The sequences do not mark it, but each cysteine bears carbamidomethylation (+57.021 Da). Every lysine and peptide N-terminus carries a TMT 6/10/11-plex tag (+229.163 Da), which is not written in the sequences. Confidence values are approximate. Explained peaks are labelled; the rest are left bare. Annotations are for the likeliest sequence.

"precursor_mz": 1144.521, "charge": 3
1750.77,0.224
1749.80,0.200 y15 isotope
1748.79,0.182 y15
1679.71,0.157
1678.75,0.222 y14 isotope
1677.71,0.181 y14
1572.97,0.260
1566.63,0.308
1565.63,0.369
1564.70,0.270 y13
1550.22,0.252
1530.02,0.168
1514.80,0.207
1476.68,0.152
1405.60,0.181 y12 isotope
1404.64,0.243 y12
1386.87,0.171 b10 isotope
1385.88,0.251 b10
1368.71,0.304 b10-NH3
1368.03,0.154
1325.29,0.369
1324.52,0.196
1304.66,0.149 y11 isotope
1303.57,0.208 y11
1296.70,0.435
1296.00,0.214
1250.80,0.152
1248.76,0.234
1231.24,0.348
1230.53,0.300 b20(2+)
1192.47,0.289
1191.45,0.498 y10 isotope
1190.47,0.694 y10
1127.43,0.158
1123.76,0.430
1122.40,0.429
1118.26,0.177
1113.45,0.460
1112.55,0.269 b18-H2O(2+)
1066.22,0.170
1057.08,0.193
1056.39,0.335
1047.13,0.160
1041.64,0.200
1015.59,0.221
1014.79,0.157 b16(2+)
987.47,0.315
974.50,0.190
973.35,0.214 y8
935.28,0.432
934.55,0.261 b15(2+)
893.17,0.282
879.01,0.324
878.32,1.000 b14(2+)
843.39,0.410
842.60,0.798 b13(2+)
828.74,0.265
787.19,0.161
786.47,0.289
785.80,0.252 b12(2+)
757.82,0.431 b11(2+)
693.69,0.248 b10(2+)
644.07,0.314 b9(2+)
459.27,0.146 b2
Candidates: {"NDLNHSTQFVQGLALCTLGCM[Oxidation]GSSEMCR": "about even", "NDLNHSTQFVQGLALCTLGCMGSSEM[Oxidation]CR": "about even"}
Protein match: AP-1 complex subunit gamma-1 (AP1G1, O43747) | Protein positions: 109-136

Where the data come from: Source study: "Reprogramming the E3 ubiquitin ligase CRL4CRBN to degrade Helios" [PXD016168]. The sample material stems from Homo sapiens. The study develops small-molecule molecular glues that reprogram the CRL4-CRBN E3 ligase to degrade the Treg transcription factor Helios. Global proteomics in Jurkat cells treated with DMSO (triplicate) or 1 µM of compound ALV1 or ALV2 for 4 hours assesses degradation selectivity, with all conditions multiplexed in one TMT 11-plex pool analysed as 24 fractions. Sample details: run type: fraction series; strain: Jurkat; material: cells; health: T-cell acute lymphoblastic leukemia cell line; time: 4 hours; tmt channels: vehicle (DMSO) x3, ALV1 1 µM, ALV2 1 µM; fraction: 20. Proteins were cut into peptides with trypsin. Spectra were recorded on Orbitrap Fusion Lumos using CID fragmentation. MS2 resolution: low (0.5 m/z tolerance).